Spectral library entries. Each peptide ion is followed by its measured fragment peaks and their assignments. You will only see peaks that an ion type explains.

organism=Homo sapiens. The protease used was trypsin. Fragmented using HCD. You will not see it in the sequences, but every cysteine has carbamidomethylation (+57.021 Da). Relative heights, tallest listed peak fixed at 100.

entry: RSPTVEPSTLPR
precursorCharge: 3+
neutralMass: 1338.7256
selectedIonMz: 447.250
Peak	m/z	Rel. Int.	annotation
1	102.06	50	imm(E)
2	158.09	16	y1-NH3
3	175.12	58	y1
4	255.15	39	y2-NH3
5	272.17	35	y2
6	335.70	21	y6++
7	385.26	14	y3
8	414.25	13	a4
9	424.23	40	b4-H2O
10	442.24	59	b4
11	486.30	28	y4
12	513.32	61	a5
13	541.31	60	b5
14	573.34	68	y5
15	652.38	15	y6-H2O
16	670.38	100	y6
//
P(correct): 0.99